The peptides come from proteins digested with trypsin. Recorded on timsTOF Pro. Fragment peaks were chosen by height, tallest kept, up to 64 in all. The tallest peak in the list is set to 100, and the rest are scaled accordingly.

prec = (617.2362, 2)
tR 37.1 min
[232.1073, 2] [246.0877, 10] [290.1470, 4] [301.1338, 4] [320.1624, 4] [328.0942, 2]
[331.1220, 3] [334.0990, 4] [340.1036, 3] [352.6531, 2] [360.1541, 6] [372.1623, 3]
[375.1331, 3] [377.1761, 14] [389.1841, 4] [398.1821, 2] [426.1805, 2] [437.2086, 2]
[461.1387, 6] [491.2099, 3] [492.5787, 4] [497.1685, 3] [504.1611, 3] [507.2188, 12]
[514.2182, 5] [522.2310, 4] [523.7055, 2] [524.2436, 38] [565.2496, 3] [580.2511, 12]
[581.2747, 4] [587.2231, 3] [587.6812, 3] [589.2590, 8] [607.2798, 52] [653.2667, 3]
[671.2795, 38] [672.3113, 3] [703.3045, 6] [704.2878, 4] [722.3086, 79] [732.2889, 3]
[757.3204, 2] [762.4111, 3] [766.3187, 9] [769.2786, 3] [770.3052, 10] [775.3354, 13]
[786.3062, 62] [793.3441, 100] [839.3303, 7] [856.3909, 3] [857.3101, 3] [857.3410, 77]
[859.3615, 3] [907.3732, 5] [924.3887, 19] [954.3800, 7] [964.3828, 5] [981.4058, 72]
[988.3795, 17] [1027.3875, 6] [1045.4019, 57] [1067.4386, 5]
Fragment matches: b3 at 246.0877 | y2 at 290.1470 | y3-NH3 at 360.1541 | int GMAD at 375.1331 | y3 at 377.1761 | int DM(+15.99)FS at 497.1685 | y4-NH3 at 507.2188 | y4 at 524.2436 | y5-CH4SO at 607.2798 | y5-H2O at 653.2667 | y5 at 671.2795 | y6-CH4SO at 722.3086 | y6-NH3 at 769.2786 | y6 at 786.3062 | y7-CH4SO at 793.3441 | y7-H2O at 839.3303 | y7 at 857.3410 | y8-CH4SO at 924.3887 | y9-CH4SO at 981.4058 | y8 at 988.3795 | y9-H2O at 1027.3875 | y9 at 1045.4019
Proposed peptide: GMGMADM(+15.99)FSDR
Confidence: almost certain
Molecular formula: C48H76N14O18S3; Error: -3.7 ppm; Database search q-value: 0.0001